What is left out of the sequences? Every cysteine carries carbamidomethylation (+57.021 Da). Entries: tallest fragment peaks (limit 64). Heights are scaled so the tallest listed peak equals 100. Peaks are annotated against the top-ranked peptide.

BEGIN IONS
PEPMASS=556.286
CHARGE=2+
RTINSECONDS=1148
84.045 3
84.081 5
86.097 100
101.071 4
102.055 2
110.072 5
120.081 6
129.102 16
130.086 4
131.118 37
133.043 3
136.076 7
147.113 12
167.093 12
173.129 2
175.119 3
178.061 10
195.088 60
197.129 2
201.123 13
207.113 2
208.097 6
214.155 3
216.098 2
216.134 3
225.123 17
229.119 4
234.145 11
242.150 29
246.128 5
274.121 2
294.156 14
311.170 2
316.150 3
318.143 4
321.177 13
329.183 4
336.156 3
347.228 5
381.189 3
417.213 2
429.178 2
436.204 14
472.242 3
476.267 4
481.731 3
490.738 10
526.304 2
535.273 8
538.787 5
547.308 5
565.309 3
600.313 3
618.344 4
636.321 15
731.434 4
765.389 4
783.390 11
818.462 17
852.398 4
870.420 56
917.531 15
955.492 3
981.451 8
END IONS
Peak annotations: 147.113 y1 | 234.145 y2 | 321.177 y3 | 436.204 y4 | 535.273 y5 | 636.321 y6 | 783.390 y7 | 870.420 y8 | 242.150 b2 | 329.183 b3 | 129.102 y1-H2O | 130.086 y1-NH3 | 216.134 y2-H2O | 981.451 y9-NH3 | 490.738 y9-H2O 2+ | 225.123 b2-NH3 | 311.170 b3-H2O | 214.155 a2 | 173.129 TV-CO internal | 201.123 TV internal | 216.098 QS internal | 316.150 TVD internal | 318.143 SFT-H2O internal | 336.156 SFT internal | 84.045 imm(Q-NH3) | 84.081 imm(K-NH3) | 86.097 imm(L/I) | 101.071 imm(Q) | 120.081 imm(F)
Potential peptides:
  LQSFTVDSSK [0.99]
Mods: none | Theoretical neutral mass: 1110.5557 Da | Matched intensity: 59% | Bonds covered: 8 of 9

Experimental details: The analysed material came from Homo sapiens. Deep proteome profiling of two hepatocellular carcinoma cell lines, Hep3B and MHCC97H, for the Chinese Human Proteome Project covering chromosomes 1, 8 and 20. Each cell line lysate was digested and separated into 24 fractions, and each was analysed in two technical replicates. Fragmentation | HCD.